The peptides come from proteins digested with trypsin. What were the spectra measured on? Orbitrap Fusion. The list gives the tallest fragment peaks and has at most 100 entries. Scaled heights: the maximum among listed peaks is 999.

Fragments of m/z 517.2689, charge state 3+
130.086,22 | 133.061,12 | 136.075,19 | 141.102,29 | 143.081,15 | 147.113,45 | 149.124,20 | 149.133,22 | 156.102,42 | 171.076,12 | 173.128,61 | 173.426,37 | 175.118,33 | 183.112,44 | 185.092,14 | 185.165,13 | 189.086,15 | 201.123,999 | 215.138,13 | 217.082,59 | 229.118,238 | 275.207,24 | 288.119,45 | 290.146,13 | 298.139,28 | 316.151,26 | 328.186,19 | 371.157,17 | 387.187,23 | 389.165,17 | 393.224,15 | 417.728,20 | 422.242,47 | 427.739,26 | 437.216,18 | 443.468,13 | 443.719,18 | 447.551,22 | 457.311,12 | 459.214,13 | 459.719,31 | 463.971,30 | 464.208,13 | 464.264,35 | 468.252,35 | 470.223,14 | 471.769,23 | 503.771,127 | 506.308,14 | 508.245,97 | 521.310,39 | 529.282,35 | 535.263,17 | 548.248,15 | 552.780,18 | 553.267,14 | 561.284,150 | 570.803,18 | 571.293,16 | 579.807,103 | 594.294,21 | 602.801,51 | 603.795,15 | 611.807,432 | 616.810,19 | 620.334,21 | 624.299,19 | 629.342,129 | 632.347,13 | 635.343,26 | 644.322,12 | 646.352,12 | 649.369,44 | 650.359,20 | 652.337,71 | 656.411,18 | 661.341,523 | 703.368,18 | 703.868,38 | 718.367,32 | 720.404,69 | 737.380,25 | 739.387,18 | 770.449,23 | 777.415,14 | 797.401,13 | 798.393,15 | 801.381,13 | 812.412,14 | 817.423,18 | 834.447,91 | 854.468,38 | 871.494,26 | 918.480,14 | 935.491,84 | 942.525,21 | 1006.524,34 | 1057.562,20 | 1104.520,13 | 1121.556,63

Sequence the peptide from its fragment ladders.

The neutral mass of the precursor (m/z 517.2689, 3+) is 1548.785 Da.

y series (read from the C-terminus; start 19.018, water plus a proton):
y1 147.113: +128.095 = K
y2 275.207: +128.094 = K
y3 422.242: +147.035 = M(+15.99)
y4 521.310: +99.068 = V
y5 649.369: +128.059 = Q
y6 720.404: +71.035 = A
y7 834.447: +114.043 = N
y8 935.491: +101.044 = T
y9 1006.524: +71.033 = A
y10 1121.556: +115.032 = D
How far from the last y ion to MH+? 428.24 = an unread stretch

With a proton (1.007) as the starting point, the b ladder from the N-terminus reads:
b2 229.118: +228.111 = a gap that could be D + L/I, or E + V, or M + P
b3 328.186: +99.068 = V

The complement of y 1121.556 lies 101.06 from b 328.186: T

That gives {228.111}VTDATNAQVM(ox)KK; these steps do not settle the rest.

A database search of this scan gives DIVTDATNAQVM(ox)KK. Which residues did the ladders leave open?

DI weighs 228.111, for the gap of 228.111.
Peptide mass: 1548.782 Da (calculated).

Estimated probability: 0.99
What each peak is:
147.11	y1
275.21	y2
422.24	y3
521.31	y4
649.37	y5
720.40	y6
834.45	y7
417.73	y7++
935.49	y8
468.25	y8++
1006.52	y9
503.77	y9++
1121.56	y10
561.28	y10++
611.81	y11++
661.34	y12++
229.12	b2
328.19	b3
130.09	y1-NH3
457.31	y4-CH4SO
632.35	y5-NH3
656.41	y6-CH4SO
770.45	y7-CH4SO
817.42	y7-NH3
871.49	y8-CH4SO
471.77	y9-CH4SO++
1057.56	y10-CH4SO
529.28	y10-CH4SO++
579.81	y11-CH4SO++
602.80	y11-H2O++
629.34	y12-CH4SO++
652.34	y12-H2O++
201.12	a2
189.09	internal TD-CO
217.08	internal TD
288.12	internal TDA
298.14	internal VTD-H2O
316.15	internal VTD
387.19	internal VTDA
389.17	internal TDAT